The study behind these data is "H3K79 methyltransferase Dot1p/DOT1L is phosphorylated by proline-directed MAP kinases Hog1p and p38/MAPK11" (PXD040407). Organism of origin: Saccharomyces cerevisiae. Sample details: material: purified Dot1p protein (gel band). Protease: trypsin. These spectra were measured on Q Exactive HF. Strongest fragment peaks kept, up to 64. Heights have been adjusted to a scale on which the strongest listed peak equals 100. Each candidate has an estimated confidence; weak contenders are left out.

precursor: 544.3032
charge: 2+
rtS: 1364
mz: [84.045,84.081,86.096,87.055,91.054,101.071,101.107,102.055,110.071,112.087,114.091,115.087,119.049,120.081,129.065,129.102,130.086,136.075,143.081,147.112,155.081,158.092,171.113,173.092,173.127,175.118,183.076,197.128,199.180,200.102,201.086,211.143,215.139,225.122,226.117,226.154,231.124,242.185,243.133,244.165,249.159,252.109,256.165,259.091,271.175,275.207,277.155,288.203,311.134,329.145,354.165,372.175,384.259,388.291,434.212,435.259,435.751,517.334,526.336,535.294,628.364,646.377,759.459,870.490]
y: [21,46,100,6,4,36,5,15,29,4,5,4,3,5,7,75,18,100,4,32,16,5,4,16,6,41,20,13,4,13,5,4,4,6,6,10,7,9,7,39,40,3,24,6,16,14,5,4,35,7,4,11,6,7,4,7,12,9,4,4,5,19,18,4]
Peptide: EAQIEELKK
Est. probability: 0.99
Not ruled out: none close
Molecular formula: C47H82N12O17 | Calculated mass: 1086.5921 Da | Precursor error: -0.2 ppm | Share of listed intensity explained: 53% | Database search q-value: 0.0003 | Protein's organism: Saccharomyces cerevisiae | Neutral mass: 1086.592 Da | Order taken from the database: E1-A2
Ions assigned:
  84.05 imm(E-H2O)
  84.08 imm(K-NH3)
  86.10 imm(L/I)
  101.07 imm(Q)
  101.11 imm(K)
  102.06 a1
  129.10 y1-H2O
  130.09 y1-NH3
  147.11 y1
  173.09 a2
  183.08 b2-H2O
  201.09 b2
  275.21 y2
  311.13 b3-H2O
  329.15 b3
  354.17 internal-IEE-H2O
  372.18 internal-IEE
  388.29 y3
  435.26 y7-H2O(2+)
  435.75 y7-NH3(2+)
  517.33 y4
  535.29 p-H2O(2+)
  628.36 y5-H2O
  646.38 y5
  759.46 y6
  870.49 y7-NH3